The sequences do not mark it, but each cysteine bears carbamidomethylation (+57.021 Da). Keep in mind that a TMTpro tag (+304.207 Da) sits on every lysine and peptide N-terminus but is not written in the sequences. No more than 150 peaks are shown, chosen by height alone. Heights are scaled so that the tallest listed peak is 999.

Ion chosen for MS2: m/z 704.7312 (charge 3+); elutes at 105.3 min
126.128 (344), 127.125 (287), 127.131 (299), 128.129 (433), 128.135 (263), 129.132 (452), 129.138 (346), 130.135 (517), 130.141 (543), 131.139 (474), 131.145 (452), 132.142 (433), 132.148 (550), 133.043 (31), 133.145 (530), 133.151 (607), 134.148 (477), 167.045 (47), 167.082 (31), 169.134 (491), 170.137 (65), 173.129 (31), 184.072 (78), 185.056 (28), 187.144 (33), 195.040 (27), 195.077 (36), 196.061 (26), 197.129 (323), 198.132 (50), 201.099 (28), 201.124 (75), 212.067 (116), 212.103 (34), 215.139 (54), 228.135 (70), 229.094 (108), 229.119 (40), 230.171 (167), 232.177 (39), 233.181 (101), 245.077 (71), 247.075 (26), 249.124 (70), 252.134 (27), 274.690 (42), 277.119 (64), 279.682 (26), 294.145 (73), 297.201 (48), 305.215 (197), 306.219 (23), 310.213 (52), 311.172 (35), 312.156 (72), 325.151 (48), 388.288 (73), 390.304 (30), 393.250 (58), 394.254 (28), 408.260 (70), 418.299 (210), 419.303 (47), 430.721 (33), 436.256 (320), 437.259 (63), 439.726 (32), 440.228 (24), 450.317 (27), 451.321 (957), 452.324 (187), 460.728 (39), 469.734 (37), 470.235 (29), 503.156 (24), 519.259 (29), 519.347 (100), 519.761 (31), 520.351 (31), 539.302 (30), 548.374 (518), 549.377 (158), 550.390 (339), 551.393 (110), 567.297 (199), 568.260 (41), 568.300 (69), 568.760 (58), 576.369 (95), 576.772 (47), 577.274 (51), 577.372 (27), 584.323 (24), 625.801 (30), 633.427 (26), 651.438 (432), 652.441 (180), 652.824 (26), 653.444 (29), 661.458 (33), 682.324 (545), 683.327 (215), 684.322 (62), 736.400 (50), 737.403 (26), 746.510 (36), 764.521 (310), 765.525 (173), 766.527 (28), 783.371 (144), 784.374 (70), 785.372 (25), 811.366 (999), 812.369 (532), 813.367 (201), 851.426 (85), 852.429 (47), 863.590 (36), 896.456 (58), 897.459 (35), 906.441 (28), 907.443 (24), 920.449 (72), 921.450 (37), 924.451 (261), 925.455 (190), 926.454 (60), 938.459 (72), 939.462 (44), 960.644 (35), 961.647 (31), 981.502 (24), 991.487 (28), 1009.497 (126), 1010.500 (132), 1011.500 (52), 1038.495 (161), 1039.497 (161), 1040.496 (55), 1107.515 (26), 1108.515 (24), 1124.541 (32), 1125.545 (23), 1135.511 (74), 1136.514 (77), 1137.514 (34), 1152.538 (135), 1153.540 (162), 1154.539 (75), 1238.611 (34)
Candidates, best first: {"ITGCDSAIDLTLPK": "good, 90%"}
Mods: only the fixed ones
Chemical formula: C80[13C]14H160N18[15N]4O29S
Calculated mass: 2111.1793 Da
Intensity explained: 50%
Backbone bonds with an ion: 10 of 13
Source protein: Sec1 family domain containing 2 (Scfd2, Q5U2R9)
Taxon: Rattus norvegicus
Labelled peaks:
* 451.32 = y1
* 133.15 = reporter ion
* 132.15 = reporter ion
* 130.14 = reporter ion
* 133.15 = reporter ion
* 548.37 = y2
* 130.14 = reporter ion
* 134.15 = reporter ion
* 131.14 = reporter ion
* 129.13 = reporter ion
* 131.15 = reporter ion
* 128.13 = reporter ion
* 132.14 = reporter ion
* 129.14 = reporter ion
* 126.13 = reporter ion
* 127.13 = reporter ion
* 127.13 = reporter ion
* 128.14 = reporter ion
* 418.30 = b1
* 305.22 = cleaved tag
* 452.32 = y1 M+1
* 549.38 = y2 M+1
* 1010.50 = b7 M+1
* 1009.50 = b7
* 519.35 = b2
* 576.37 = b3
* 851.43 = b5
* 920.45 = b6-H2O
* 938.46 = b6
* 1011.50 = b7 M+2
* 736.40 = b4
* 419.30 = b1 M+1
* 852.43 = b5 M+1
* 939.46 = b6 M+1
* 274.69 = y2^2+
* 921.45 = b6-H2O M+1
* 661.46 = y3
* 520.35 = b2 M+1
* 133.04 = immonium C(cam)
* 390.30 = a1
* 991.49 = b7-H2O
* 577.37 = b3 M+1
* 737.40 = b4 M+1
* 981.50 = a7
* 306.22 = cleaved tag M+1

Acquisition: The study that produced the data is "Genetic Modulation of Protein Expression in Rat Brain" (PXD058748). The material is from Rattus norvegicus. Conditions of this sample: material: whole brain. Cleaved with trypsin. MS2 spectra: HCD, acquired on Orbitrap Fusion.